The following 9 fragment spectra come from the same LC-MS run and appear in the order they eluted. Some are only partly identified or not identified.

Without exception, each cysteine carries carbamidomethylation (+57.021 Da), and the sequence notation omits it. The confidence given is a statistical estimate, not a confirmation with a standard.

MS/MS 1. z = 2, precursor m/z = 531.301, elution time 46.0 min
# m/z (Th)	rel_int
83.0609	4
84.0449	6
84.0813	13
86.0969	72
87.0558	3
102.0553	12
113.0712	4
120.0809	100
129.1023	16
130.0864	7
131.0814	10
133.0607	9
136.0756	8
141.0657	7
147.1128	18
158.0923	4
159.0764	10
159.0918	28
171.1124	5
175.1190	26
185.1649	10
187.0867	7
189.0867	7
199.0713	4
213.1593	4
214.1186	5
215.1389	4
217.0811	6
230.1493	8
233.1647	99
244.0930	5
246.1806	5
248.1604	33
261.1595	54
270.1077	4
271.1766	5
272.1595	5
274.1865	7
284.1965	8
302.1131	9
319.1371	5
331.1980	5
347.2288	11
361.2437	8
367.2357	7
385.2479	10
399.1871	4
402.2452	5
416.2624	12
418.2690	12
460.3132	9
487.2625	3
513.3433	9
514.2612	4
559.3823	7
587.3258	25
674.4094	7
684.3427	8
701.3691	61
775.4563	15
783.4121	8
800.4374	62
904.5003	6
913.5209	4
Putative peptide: FLVNGQQVR selected as M+1 (confident, 99%)
Mods: none
Explained intensity: 59%
Taxon: Segatella baroniae
Observed mass: 1060.587 Da (M+1 peak)
Fragment assignments: 84.0449 Q-NH3 immonium; 86.0969 L/I immonium; 87.0558 N immonium; 120.0809 F immonium; 158.0923 y1-NH3; 175.1190 y1; 185.1649 internal-LV-CO; 213.1593 internal-LV; 214.1186 internal-VN; 233.1647 a2; 261.1595 b2; 274.1865 y2; 402.2452 y3; 514.2612 b5-NH3; 587.3258 y5; 684.3427 y6-NH3; 701.3691 y6; 783.4121 y7-NH3; 800.4374 y7; 913.5209 y8

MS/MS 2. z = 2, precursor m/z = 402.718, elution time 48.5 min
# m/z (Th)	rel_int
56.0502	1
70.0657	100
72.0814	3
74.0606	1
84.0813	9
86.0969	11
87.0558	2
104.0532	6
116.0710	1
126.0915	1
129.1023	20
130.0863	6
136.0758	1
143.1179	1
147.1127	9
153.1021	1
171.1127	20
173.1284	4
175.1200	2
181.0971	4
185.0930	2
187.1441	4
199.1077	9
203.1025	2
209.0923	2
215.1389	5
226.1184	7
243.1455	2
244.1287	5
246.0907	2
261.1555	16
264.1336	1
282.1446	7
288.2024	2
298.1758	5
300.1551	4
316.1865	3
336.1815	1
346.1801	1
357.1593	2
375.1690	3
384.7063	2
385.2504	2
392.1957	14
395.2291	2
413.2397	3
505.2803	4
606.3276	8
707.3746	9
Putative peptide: PTTIMNK (confident, 99%)
Mods: none
Explained intensity: 89%
Taxon: Segatella baroniae
Observed mass: 803.421 Da
Fragment assignments: 70.0657 P immonium; 74.0606 T immonium; 84.0813 K-NH3 immonium; 86.0969 L/I immonium; 87.0558 N immonium; 104.0532 M immonium; 129.1023 y1-H2O; 130.0863 y1-NH3; 147.1127 y1; 171.1127 a2; 181.0971 b2-H2O; 185.0930 internal-TT-H2O; 187.1441 internal-TI-CO; 199.1077 b2; 203.1025 internal-TT; 215.1389 internal-TI; 243.1455 y2-H2O; 244.1287 y2-NH3; 246.0907 internal-MN; 261.1555 y2; 282.1446 b3-H2O; 298.1758 internal-TTI-H2O; 300.1551 b3; 316.1865 internal-TTI; 346.1801 internal-TIM; 375.1690 y3-NH3; 392.1957 y3; 395.2291 b4-H2O; 413.2397 b4; 505.2803 y4; 606.3276 y5; 707.3746 y6

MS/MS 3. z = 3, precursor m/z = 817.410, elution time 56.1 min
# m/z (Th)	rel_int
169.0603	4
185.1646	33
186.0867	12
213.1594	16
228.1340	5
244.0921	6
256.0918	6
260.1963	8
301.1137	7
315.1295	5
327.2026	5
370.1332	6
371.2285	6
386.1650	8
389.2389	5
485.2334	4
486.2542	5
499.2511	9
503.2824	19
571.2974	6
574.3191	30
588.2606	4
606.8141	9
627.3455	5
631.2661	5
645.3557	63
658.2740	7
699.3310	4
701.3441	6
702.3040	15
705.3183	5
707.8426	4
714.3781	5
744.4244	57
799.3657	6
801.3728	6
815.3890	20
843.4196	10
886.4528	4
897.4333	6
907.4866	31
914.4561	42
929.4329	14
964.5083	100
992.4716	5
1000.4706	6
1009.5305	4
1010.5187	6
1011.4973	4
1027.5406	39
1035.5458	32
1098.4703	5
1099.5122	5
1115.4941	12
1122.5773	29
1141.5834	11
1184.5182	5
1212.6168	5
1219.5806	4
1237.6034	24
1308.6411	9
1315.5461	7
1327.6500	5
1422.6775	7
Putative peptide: LVNGDKSEAINADSAGYVAANELK selected as M+1 (confident, 99%)
Mods: none
Explained intensity: 81%
Taxon: Segatella baroniae
Observed mass: 2449.208 Da (M+1 peak)
Fragment assignments: 185.1646 a2; 186.0867 internal-NA; 213.1594 b2; 228.1340 internal-IN; 244.0921 internal-NE; 260.1963 y2; 301.1137 internal-NAD; 315.1295 internal-ANE; 327.2026 b3; 371.2285 y3-H2O; 386.1650 internal-VNGD; 389.2389 y3; 486.2542 y4-NH3; 499.2511 b5; 503.2824 y4; 571.2974 b11 2+; 574.3191 y5; 606.8141 b12 2+; 627.3455 b6; 645.3557 y6; 699.3310 b14-NH3 2+; 707.8426 b14 2+; 714.3781 b7; 744.4244 y7; 843.4196 b8; 897.4333 b9-NH3; 907.4866 y8; 914.4561 b9; 964.5083 y9; 1009.5305 b10-H2O; 1010.5187 b10-NH3; 1027.5406 b10; 1035.5458 y10; 1122.5773 y11; 1141.5834 b11; 1212.6168 b12; 1237.6034 y12; 1308.6411 y13; 1327.6500 b13; 1422.6775 y14

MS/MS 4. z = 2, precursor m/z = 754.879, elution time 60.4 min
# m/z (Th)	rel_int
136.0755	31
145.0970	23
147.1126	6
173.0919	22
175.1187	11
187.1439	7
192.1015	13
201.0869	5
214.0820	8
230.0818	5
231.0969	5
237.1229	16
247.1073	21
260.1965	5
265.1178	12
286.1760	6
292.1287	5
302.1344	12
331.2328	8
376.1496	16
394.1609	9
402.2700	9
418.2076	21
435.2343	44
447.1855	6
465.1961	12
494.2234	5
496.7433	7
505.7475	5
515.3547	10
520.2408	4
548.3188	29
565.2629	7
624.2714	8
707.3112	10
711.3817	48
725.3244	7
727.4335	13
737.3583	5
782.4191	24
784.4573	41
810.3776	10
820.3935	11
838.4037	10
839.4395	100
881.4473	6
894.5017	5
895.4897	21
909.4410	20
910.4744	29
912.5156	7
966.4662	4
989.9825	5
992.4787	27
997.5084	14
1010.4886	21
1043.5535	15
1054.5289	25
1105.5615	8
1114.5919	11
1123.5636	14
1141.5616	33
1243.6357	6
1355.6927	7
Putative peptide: YTEAMQGPDLAALK selected as M+1 (confident, 99%)
Mods: none
Explained intensity: 30%
Taxon: Segatella baroniae
Observed mass: 1507.743 Da (M+1 peak)
Fragment assignments: 136.0755 Y immonium; 147.1126 y1; 237.1229 a2; 247.1073 b2-H2O; 260.1965 y2; 265.1178 b2; 302.1344 internal-TEA; 331.2328 y3; 376.1496 b3-H2O; 394.1609 b3; 402.2700 y4; 447.1855 b4-H2O; 465.1961 b4; 515.3547 y5; 727.4335 y7; 784.4573 y8; 894.5017 y9-H2O; 895.4897 y9-NH3; 912.5156 y9; 1043.5535 y10; 1114.5919 y11; 1243.6357 y12

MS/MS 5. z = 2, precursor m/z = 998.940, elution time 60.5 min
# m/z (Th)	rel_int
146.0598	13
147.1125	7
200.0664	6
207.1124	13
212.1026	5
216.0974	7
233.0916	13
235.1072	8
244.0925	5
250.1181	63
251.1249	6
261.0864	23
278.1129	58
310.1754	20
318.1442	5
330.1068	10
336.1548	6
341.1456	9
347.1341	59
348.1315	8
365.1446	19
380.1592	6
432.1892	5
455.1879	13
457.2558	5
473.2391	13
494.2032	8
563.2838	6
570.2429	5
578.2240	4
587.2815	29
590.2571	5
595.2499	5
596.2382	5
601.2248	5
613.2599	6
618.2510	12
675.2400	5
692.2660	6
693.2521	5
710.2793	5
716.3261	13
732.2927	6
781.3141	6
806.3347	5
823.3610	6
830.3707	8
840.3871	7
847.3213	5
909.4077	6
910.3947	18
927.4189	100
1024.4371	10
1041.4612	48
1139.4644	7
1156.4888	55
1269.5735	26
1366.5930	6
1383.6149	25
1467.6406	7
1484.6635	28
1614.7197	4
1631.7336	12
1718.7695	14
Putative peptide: NYSFTNLDNPNENYYK selected as M+1 (confident, 99%)
Mods: none
Explained intensity: 86%
Taxon: Segatella baroniae
Observed mass: 1995.865 Da (M+1 peak)
Fragment assignments: 147.1125 y1; 207.1124 internal-SF-CO; 212.1026 internal-NP; 216.0974 internal-TN; 235.1072 internal-SF; 244.0925 internal-NE; 250.1181 a2; 261.0864 b2-NH3; 278.1129 b2; 310.1754 y2; 318.1442 internal-SFT-H2O; 336.1548 internal-SFT; 341.1456 internal-PNE; 347.1341 b3-H2O; 365.1446 b3; 455.1879 internal-NPNE; 473.2391 y3; 494.2032 b4-H2O; 587.2815 y4; 595.2499 b5-H2O; 596.2382 b5-NH3; 613.2599 b5; 618.2510 internal-PNENY; 710.2793 b6-NH3; 716.3261 y5; 781.3141 internal-PNENYY; 823.3610 b7-NH3; 830.3707 y6; 840.3871 b7; 909.4077 y7-H2O; 910.3947 y7-NH3; 927.4189 y7; 1024.4371 y8-NH3; 1041.4612 y8; 1139.4644 y9-NH3; 1156.4888 y9; 1269.5735 y10; 1366.5930 y11-NH3; 1383.6149 y11; 1467.6406 y12-NH3; 1484.6635 y12; 1631.7336 y13; 1718.7695 y14

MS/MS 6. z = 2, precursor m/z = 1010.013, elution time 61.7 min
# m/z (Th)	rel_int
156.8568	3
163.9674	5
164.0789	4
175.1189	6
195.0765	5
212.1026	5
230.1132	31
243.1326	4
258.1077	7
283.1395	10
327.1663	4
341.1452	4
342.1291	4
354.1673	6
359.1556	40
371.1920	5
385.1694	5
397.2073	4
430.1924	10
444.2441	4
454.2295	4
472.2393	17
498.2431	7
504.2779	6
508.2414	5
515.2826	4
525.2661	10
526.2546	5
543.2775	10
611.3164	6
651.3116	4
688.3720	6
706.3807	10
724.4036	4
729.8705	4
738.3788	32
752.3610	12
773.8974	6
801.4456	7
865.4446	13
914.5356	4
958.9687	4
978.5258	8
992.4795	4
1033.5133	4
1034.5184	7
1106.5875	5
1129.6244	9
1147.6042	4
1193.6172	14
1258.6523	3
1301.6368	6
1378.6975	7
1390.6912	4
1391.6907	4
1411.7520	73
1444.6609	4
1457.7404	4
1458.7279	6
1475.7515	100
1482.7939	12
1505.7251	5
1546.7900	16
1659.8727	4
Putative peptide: TQELAPGQSQILTM[Oxidation]TIDR selected as M+1 (confident, 99%)
Mods: oxidation on M14
Explained intensity: 82%
Taxon: Segatella baroniae
Observed mass: 2018.011 Da (M+1 peak)
Fragment assignments: 175.1189 y1; 212.1026 b2-H2O; 230.1132 b2; 243.1326 internal-EL; 258.1077 internal-QE; 283.1395 internal-PGQ; 341.1452 b3-H2O; 342.1291 b3-NH3; 359.1556 b3; 371.1920 internal-QEL; 444.2441 a4; 454.2295 b4-H2O; 472.2393 b4; 504.2779 y4; 515.2826 a5; 525.2661 b5-H2O; 526.2546 b5-NH3; 543.2775 b5; 611.3164 internal-PGQSQI; 651.3116 y5; 706.3807 y13-CH4SO 2+; 729.8705 y13-NH3 2+; 738.3788 y13 2+; 752.3610 y6; 773.8974 y14 2+; 801.4456 y7-CH4SO; 865.4446 y7; 914.5356 y8-CH4SO; 978.5258 y8; 1106.5875 y9; 1129.6244 y10-CH4SO; 1193.6172 y10; 1378.6975 y12; 1411.7520 y13-CH4SO; 1457.7404 y13-H2O; 1458.7279 y13-NH3; 1475.7515 y13; 1482.7939 y14-CH4SO; 1546.7900 y14; 1659.8727 y15

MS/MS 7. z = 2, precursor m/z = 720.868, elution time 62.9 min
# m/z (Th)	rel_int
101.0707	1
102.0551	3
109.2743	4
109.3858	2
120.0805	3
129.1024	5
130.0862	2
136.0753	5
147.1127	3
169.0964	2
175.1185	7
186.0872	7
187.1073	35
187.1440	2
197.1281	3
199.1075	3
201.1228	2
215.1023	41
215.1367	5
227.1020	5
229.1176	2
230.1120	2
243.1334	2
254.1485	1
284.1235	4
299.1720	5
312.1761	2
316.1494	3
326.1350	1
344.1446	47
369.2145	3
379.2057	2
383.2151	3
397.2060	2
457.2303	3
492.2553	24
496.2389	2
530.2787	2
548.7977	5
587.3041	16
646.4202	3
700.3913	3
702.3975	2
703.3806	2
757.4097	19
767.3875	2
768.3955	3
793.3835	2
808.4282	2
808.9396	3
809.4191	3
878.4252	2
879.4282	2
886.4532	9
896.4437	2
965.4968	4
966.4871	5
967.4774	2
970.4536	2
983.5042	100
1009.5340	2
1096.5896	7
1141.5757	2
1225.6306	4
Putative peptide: DVELPEGIGFAHR selected as M+1 (confident, 99%)
Mods: none
Explained intensity: 80%
Taxon: Segatella baroniae
Observed mass: 1439.721 Da (M+1 peak)
Fragment assignments: 102.0551 E immonium; 120.0805 F immonium; 175.1185 y1; 187.1073 a2; 199.1075 internal-PE-CO; 201.1228 internal-VE-CO; 215.1023 b2; 215.1367 internal-EL-CO; 227.1020 internal-PE; 229.1176 internal-VE; 243.1334 internal-EL; 284.1235 internal-PEG; 312.1761 y2; 316.1494 a3; 326.1350 b3-H2O; 344.1446 b3; 379.2057 y7 2+; 383.2151 y3; 397.2060 internal-LPEG; 457.2303 b4; 492.2553 y9 2+; 530.2787 y4; 548.7977 y10 2+; 587.3041 y5; 700.3913 y6; 757.4097 y7; 886.4532 y8; 965.4968 y9-H2O; 983.5042 y9; 1096.5896 y10; 1225.6306 y11

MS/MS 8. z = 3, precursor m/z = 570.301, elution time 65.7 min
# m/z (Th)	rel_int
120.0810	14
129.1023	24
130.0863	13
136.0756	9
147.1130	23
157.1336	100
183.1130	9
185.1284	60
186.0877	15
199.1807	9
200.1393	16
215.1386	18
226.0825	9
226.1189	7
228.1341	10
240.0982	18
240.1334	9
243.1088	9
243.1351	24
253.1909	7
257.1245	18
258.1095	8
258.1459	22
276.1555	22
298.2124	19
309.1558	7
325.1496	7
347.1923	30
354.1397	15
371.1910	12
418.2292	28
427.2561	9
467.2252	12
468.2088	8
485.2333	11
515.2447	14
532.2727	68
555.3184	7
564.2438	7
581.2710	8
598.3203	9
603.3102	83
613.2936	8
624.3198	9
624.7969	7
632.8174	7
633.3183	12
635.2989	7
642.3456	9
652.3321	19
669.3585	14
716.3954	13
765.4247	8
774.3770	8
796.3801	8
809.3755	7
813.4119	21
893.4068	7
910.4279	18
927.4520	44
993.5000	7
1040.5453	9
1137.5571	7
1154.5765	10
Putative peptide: ALLEQNLNN[Ammonia-loss]LANAAEK (leaning, 70%)
Observed mass: 1707.881 Da
Fragment assignments: 129.1023 y1-H2O; 130.0863 y1-NH3; 147.1130 y1; 157.1336 a2; 185.1284 b2; 186.0877 internal-AN; 200.1393 internal-NL-CO; 215.1386 internal-LE-CO; 228.1341 internal-NL; 240.0982 internal-EQ-H2O; 243.1088 internal-QN; 243.1351 internal-LE; 257.1245 internal-ANA; 258.1095 internal-EQ; 258.1459 y2-H2O; 276.1555 y2; 298.2124 b3; 325.1496 internal-LNN[Ammonia-loss]; 347.1923 y3; 371.1910 internal-LEQ; 418.2292 y4; 427.2561 b4; 485.2333 internal-LEQN; 515.2447 y5-NH3; 532.2727 y5; 555.3184 b5; 603.3102 y6; 632.8174 y12-H2O 2+; 652.3321 b6-NH3; 669.3585 b6; 716.3954 y7; 796.3801 y8-NH3; 813.4119 y8; 910.4279 y9-NH3; 927.4520 y9; 993.5000 b9; 1040.5453 y10; 1137.5571 y11-NH3; 1154.5765 y11

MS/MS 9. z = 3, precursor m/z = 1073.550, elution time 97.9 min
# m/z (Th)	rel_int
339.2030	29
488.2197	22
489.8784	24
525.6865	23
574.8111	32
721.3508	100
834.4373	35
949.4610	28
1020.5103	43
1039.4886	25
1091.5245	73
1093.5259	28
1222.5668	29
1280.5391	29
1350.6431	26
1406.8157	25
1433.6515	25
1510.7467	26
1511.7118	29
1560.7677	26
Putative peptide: TTLVGQLALYVTM[Oxidation]YSPLQMAADLPENYAK selected as M+1 (fairly confident, 90%)
Mods: oxidation on M13
Explained intensity: 57%
Taxon: Segatella baroniae
Observed mass: 3217.628 Da (M+1 peak)
Fragment assignments: 339.2030 internal-PLQ; 721.3508 y6; 834.4373 y7; 949.4610 y8; 1020.5103 y9; 1091.5245 y10; 1222.5668 y11; 1350.6431 y12; 1560.7677 y14

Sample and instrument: organism=Segatella baroniae B14. Recorded for this sample: strain: B14; material: cells; medium: M2-B. The peptides come from proteins digested with trypsin. How were the spectra acquired? On Q Exactive HF, using HCD.